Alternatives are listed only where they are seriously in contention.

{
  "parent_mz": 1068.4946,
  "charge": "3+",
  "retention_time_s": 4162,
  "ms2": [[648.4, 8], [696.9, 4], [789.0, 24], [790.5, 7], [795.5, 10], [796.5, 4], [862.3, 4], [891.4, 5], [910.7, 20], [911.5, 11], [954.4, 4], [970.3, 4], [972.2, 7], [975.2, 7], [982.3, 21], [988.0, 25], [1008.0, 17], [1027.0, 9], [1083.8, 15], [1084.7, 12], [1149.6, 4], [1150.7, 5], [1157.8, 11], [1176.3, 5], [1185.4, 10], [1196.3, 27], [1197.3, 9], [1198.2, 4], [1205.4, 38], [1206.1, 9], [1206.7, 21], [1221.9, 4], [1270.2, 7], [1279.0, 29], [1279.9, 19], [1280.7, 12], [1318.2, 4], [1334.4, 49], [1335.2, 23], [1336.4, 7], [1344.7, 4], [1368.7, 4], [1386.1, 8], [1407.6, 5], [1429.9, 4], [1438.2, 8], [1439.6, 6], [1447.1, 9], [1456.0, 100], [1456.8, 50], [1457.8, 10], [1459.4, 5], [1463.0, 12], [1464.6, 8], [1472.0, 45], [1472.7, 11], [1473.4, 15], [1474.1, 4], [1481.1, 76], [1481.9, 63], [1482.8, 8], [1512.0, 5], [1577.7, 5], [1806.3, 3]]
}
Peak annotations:
790.5: y6+
1150.7: y9+
696.9: y11++
910.7: y15++
975.2: y16++
1205.4: y20++
1279.0: y21++
1456.0: y24++
648.4: b5+
795.5: b6+
1481.1: b24++
1334.4: y22-H2O++
1464.6: b12-NH3+
1472.0: b24-H2O++ or b24-NH3++
796.5: b6+ isotope
Shortlist: {"[Formyl]-HQPQEFPTYVEPTNDEIC[Carbamidomethyl]EAFRKDPK": 0.35}
Measured neutral mass: 3202.462 Da

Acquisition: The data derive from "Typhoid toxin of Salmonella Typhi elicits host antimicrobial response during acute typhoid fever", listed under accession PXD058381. Sample species: Homo sapiens. Plasma proteomics of human participants challenged with wild-type toxigenic or toxin-negative Salmonella Typhi, compared with uninfected baseline samples. The study asks which host proteins are released in response to typhoid toxin during bacteraemia. Conditions of this sample: material: blood plasma, immunodepleted of 14 abundant proteins. enzyme=trypsin. Acquisition: CID on LTQ Orbitrap Elite. MS2 resolution: low (0.5 m/z tolerance).